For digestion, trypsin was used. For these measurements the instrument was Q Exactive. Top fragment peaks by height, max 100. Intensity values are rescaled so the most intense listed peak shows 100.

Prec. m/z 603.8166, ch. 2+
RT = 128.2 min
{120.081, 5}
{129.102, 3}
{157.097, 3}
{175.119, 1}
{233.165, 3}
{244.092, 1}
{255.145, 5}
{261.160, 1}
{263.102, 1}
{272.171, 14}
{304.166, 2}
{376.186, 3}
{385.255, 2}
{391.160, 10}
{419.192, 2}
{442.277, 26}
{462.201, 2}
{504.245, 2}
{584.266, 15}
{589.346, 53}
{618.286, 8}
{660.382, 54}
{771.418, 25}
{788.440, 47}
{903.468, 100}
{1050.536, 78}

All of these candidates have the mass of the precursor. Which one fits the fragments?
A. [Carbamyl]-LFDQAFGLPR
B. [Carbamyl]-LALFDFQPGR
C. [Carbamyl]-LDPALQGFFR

A, [Carbamyl]-LFDQAFGLPR. In terms of matched b and y ions, the counts are 13 for A, 3 for B and 3 for C.

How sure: good
Assigned peaks:
| m/z | ion |
|---|---|
| 120.08 | imm(F) |
| 129.10 | a1 |
| 157.10 | b1 |
| 175.12 | y1 |
| 244.09 | int(DQ) |
| 255.15 | y2-NH3 |
| 263.10 | int(FD) |
| 272.17 | y2 |
| 304.17 | b2 |
| 385.26 | y3 |
| 391.16 | int(FDQ) |
| 419.19 | b3 |
| 442.28 | y4 |
| 462.20 | int(FDQA) |
| 589.35 | y5 |
| 618.29 | b5 |
| 660.38 | y6 |
| 771.42 | y7-NH3 |
| 788.44 | y7 |
| 903.47 | y8 |
| 1050.54 | y9 |